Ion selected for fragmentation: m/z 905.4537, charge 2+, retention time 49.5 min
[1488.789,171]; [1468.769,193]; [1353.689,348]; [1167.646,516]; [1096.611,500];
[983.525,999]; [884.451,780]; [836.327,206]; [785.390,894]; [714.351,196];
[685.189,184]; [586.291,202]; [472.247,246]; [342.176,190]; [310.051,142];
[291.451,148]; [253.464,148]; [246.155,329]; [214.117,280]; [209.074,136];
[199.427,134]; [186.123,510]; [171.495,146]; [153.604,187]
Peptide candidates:
1) NVQDGEAIVVAQNPEAR	very strong
Modifications: none
Elemental formula: C75H124N24O28
Theoretical neutral mass: 1808.9017 Da
Mass error: -4.9 ppm
Share of listed intensity explained: 77%
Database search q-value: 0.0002
Protein's organism: Nitrospira moscoviensis
Measured neutral mass: 1808.893 Da
Order not fixed by the main ion series: N1-V2, G5-E6, P14-E15, A16-R17
Matched peaks: 983.525 y(9), 785.390 y(7), 884.451 y(8), 1167.646 y(11), 186.123 a(2), 1096.611 y(10), 1353.689 y(13), 246.155 y(2), 214.117 b(2), 472.247 y(4), 586.291 y(5), 714.351 y(6), 342.176 b(3)

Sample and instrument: The sample derives from Nitrospira moscoviensis. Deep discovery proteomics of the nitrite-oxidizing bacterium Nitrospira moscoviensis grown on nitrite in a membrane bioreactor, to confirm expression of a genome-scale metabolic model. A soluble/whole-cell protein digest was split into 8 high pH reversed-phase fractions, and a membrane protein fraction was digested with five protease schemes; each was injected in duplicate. The sample: run type: fraction series; strain: M-1; genome: NZ_CP011801.1; material: cells; medium: NOB mineral salts medium with nitrite; setting: membrane bioreactor, steady state; extract: soluble protein fraction, high pH reversed-phase fractionated; fraction: high pH fraction 2. The digest was prepared with trypsin. Acquisition instrument: Q Exactive.